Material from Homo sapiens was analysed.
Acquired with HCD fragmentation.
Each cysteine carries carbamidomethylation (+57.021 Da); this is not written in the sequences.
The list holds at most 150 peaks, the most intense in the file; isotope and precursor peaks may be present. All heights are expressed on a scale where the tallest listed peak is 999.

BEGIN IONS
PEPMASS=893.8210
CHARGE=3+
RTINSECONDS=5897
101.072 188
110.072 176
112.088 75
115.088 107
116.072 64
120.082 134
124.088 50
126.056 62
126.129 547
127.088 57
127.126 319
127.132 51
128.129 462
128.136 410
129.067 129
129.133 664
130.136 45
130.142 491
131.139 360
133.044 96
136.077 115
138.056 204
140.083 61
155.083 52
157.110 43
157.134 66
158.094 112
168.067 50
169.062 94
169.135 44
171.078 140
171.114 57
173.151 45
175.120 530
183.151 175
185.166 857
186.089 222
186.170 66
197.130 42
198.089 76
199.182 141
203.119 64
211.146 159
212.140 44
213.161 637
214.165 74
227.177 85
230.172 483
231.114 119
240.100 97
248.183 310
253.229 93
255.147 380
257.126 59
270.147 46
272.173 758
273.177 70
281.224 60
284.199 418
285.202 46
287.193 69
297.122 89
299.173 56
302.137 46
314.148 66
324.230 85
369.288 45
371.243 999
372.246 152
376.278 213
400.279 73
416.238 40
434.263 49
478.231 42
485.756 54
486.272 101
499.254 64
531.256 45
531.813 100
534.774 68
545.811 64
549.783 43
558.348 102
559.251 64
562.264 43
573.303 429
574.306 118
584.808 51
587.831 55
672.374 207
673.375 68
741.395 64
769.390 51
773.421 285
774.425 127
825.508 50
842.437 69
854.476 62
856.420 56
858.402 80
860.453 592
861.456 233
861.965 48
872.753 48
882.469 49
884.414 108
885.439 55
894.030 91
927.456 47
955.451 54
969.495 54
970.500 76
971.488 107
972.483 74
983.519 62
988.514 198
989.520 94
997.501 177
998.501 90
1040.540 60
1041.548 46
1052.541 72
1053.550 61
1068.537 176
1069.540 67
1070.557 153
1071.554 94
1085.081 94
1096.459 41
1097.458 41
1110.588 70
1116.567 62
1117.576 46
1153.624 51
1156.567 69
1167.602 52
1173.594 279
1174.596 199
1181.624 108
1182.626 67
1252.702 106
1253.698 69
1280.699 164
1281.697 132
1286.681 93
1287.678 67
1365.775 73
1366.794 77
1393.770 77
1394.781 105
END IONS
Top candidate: IVALN(deam)GREESPLLIGQQSTVSDVPR (99%)
Modifications: deamidation on N5; Precursor mass error: +6.4 ppm; Backbone bonds with an ion: 19 of 24; Protein's organism: Homo sapiens; Precursor neutral mass: 2678.441 Da; Order taken from the database: I1-V2, L4-E8
Identified fragments: 101.07 (imm Q), 112.09 (imm R-NH3), 157.11 (y1-H2O), 158.09 (y1-NH3), 169.14 (int(VP-CO)), 171.11 (int(VA)), 175.12 (y1), 183.15 (int(PL-CO)), 185.17 (a2), 186.09 (int(GQ)), 186.17 (a2 M+1), 197.13 (int(VP)), 199.18 (int(LL-CO)), 211.15 (int(PL)), 213.16 (b2), 214.17 (b2 M+1), 227.18 (int(LL)), 255.15 (y2-NH3), 257.13 (int(QQ)), 272.17 (y2), 273.18 (y2 M+1), 284.20 (b3), 285.20 (b3 M+1), 299.17 (int(IGQ)), 302.14 (int(VSD)), 314.15 (int(GQQ)), 324.23 (int(PLL)), 371.24 (y3), 372.25 (y3 M+1), 485.76 (y9-H2O++), 486.27 (y4), 549.78 (y10-H2O++), 573.30 (y5), 574.31 (y5 M+1), 672.37 (y6), 673.38 (y6 M+1), 773.42 (y7), 774.43 (y7 M+1), 842.44 (y8-H2O), 854.48 (b8), 860.45 (y8), 861.46 (y8 M+1), 969.50 (y18-NH3++), 970.50 (y9-H2O), 971.49 (y9-NH3), 972.48 (y9-NH3 M+1), 983.52 (b9), 988.51 (y9), 989.52 (y9 M+1), 1052.54 (b10-H2O), 1053.55 (b10-H2O M+1), 1070.56 (b10), 1071.55 (b10 M+1), 1116.57 (y10), 1117.58 (y10 M+1), 1156.57 (y11-NH3), 1167.60 (b11), 1173.59 (y11), 1174.60 (y11 M+1), 1252.70 (a12), 1253.70 (a12 M+1), 1280.70 (b12), 1281.70 (b12 M+1), 1286.68 (y12), 1287.68 (y12 M+1), 1365.78 (a13), 1393.77 (b13), 1394.78 (b13 M+1)